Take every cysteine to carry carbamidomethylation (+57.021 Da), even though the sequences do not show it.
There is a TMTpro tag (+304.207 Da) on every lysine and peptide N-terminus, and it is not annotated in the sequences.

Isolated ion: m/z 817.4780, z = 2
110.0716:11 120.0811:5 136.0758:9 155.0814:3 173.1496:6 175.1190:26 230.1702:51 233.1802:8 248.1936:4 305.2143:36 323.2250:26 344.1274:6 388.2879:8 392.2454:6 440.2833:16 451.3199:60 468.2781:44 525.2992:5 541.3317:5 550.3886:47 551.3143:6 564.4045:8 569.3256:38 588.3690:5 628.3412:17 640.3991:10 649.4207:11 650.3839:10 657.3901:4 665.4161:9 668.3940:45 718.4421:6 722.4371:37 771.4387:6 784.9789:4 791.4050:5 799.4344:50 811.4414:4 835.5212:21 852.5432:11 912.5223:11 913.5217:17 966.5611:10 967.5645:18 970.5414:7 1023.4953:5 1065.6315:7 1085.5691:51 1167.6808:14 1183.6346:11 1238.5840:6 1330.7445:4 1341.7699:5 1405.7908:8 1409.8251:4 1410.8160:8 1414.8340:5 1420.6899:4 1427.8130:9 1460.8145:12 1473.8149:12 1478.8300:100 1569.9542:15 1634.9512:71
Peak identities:
451.32  y1 +K
550.39  y2 +V
665.42  y3 +D
722.44  y4 +G
835.52  y5 +L
966.56  y6 +M
1065.63  y7 +V
468.28  b1 +Y
569.33  b2 +T
668.39  b3 +V
799.43  b4 +M
912.52  b5 +L
1183.63  b8 +GDV
551.31  b2-H2O
650.38  b3-H2O
440.28  a1
541.33  a2
640.40  a3
771.44  a4
136.08  Y immonium
305.21  intact tag
Call: YTVMLGDVK
Chance of being right: 0.99
Mass error: +0.5 ppm | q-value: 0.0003 | From protein: Titin (TTN, A0A9F5I8Y1) | Taxon: Python bivittatus | Order not fixed by the main ion series: none

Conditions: Organism(s): Python bivittatus. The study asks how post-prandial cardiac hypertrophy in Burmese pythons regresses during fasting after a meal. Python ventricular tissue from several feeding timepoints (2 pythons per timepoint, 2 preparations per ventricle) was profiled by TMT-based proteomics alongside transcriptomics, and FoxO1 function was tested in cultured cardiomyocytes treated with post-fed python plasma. Recorded for this sample: material: heart ventricle tissue; mixed: pooled feeding timepoints (TMT multiplex). The proteins were cleaved with trypsin. Acquired on Q Exactive HF-X. Fragment m/z values are singly charged equivalents where a charge could be assigned, and as recorded otherwise.